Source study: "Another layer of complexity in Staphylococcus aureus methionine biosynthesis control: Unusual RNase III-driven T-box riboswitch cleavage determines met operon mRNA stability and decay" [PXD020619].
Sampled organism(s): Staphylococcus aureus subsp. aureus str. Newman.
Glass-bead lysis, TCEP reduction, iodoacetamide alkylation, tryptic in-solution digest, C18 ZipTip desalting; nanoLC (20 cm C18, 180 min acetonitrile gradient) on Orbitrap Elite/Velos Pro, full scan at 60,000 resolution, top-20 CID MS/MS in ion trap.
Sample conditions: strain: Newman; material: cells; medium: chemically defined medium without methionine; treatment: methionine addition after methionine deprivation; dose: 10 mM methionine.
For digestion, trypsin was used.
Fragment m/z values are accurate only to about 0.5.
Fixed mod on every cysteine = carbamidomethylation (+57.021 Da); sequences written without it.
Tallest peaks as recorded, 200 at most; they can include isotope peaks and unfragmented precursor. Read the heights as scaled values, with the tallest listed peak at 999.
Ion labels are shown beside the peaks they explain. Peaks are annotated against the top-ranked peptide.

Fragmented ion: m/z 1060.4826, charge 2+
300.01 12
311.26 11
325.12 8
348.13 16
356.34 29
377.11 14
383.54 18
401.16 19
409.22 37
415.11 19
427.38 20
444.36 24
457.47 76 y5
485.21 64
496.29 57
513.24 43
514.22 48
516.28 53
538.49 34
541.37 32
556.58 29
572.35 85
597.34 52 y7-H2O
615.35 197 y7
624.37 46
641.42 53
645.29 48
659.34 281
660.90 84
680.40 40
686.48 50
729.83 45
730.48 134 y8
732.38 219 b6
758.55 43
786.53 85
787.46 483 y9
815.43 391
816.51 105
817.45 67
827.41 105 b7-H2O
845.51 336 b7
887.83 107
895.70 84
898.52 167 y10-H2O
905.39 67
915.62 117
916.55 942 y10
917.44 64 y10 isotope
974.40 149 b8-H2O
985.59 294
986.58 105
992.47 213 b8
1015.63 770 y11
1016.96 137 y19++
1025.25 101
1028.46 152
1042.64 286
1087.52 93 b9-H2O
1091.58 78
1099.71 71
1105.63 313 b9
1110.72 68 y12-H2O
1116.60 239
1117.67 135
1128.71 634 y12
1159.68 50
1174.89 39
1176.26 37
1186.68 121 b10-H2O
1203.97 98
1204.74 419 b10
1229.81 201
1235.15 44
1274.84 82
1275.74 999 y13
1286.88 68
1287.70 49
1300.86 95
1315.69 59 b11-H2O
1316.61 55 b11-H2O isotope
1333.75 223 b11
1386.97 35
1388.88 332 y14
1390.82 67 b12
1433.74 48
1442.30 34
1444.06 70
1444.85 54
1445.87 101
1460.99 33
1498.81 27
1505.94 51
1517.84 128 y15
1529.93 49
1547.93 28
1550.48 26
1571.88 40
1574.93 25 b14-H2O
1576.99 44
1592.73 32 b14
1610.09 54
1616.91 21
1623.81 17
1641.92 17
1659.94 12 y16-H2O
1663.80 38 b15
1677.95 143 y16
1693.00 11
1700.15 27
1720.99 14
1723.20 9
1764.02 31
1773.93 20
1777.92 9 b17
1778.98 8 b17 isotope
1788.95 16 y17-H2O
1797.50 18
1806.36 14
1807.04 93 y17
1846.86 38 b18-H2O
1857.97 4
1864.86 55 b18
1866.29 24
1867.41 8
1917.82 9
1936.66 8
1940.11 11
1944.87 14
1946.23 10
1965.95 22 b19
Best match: SPEECEIFLVEGDSAGGSTK(+8.01) (almost certain)
Molecular formula: C82[13C]6H138N20[15N]2O36S; Calculated monoisotopic mass: 2118.9507 Da; Intensity explained: 59%; Bonds covered: 17 of 19; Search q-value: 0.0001; Measured neutral mass: 2118.951 Da; Order not shown by the fragments: P2-E3